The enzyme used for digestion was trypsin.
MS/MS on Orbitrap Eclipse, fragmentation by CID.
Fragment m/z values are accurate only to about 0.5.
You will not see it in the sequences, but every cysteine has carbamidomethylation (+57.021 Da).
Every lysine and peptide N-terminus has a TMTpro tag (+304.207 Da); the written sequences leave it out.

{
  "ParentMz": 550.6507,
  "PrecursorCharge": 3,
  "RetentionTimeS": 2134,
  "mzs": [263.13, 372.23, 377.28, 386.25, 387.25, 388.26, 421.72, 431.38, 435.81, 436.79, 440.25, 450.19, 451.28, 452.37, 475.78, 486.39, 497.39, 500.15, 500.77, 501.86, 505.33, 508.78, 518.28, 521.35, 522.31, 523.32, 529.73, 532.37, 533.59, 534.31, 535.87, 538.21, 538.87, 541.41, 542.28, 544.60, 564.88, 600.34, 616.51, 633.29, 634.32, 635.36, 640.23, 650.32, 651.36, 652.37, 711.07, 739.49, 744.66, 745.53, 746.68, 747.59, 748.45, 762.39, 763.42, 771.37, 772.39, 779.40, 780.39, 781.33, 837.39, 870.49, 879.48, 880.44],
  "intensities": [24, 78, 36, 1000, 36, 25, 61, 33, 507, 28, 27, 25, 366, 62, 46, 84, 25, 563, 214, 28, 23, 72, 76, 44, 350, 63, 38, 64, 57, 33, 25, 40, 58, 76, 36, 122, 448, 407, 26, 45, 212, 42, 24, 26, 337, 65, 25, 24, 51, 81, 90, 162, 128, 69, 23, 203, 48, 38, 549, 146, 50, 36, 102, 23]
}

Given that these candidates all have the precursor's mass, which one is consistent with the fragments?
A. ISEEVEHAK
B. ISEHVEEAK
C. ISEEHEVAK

Result: B, ISEHVEEAK. The matched b and y ions number 9 for A, 17 for B and 9 for C.

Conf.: 99%
Fragment assignments: 386.25 [b4(2+)], 435.81 [b5(2+)], 440.25 [y5(2+)], 451.28 [y1], 452.37 [y1 isotope], 500.15 [b6(2+)], 508.78 [y6(2+)], 522.31 [y2], 523.32 [y2 isotope], 544.60 [precursor-18(3+)], 564.88 [b7(2+)], 600.34 [b8(2+)], 634.32 [b3], 635.36 [b3 isotope], 651.36 [y3], 652.37 [y3 isotope], 771.37 [b4], 772.39 [b4 isotope], 780.39 [y4], 781.33 [y4 isotope], 870.49 [b5], 879.48 [y5], 880.44 [y5 isotope]